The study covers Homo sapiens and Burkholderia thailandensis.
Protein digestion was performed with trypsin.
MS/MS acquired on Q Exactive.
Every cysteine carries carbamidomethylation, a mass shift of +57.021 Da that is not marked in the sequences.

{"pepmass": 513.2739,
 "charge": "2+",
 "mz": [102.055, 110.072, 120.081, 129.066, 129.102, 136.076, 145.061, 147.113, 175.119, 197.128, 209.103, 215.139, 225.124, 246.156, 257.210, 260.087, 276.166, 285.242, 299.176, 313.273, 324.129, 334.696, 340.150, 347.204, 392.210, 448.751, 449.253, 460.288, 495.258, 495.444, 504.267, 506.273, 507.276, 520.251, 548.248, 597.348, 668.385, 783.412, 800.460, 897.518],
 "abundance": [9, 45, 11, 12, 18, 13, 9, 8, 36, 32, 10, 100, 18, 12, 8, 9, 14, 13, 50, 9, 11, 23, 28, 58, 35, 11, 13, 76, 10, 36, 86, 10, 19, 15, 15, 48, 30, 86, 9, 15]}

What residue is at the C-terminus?
That is arginine (R).

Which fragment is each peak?
a1 102.055, imm H 110.072, y1 175.119, int AH 209.103, a2 215.139, b2-H2O 225.124, y2 276.166, y5^2 299.176, int DAH 324.129, y6^2 334.696, b3-H2O 340.150, y3 347.204, y7^2 392.210, y8^2 448.751, y4 460.288, prec-H2O^2 504.267, b5-H2O 548.248, y5 597.348, y6 668.385, y7 783.412

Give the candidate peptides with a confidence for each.
EIDAHLATR (confidence 99%)

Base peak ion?
It is a2 at m/z 215.139: the first 2 residues (EI), charge 1+, minus CO.